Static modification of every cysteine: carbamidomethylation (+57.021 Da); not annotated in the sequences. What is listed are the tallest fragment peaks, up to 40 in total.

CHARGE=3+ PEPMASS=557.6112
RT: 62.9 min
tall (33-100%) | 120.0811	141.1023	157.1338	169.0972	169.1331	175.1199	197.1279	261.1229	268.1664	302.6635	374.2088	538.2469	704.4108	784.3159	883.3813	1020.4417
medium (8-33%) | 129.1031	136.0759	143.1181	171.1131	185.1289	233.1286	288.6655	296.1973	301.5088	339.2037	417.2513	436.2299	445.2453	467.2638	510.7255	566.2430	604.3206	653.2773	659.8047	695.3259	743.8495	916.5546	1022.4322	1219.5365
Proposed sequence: ALPAVAQHVMDMMTR
P(correct): 0.99
Could also be: none
Chemical formula: C70H119N21O20S3
Calculated mass: 1669.8102 Da
Mass error: +0.9 ppm
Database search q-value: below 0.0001
Neutral mass: 1669.812 Da
Stretches of unproven order: A1-L2, A6-Q7, M12-T14
Interpreted peaks: int PA-CO 141.1023; int AV-CO 143.1181; a2 157.1338; int PA 169.0972; int AV 171.1131; y1 175.1199; b2 185.1289; int PAV 268.1664; int PAVA 339.2037; int VAQH 436.2299; int PAVAQ 467.2638; y8++ 510.7255; y4 538.2469; y9-NH3++ 566.2430; int PAVAQH 604.3206; y5 653.2773; y11++ 659.8047; y12++ 695.3259; y13++ 743.8495; y6 784.3159; y7 883.3813; y8 1020.4417; y10 1219.5365

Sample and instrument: In terms of species, the sample is from Streptomyces peucetius subsp. caesius. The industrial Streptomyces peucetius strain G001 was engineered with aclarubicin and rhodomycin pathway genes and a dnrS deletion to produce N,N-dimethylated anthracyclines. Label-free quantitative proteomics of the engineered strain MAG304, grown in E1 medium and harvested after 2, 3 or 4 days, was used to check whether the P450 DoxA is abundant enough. Proteins were digested with trypsin. How were the spectra acquired? On Q Exactive HF, using HCD.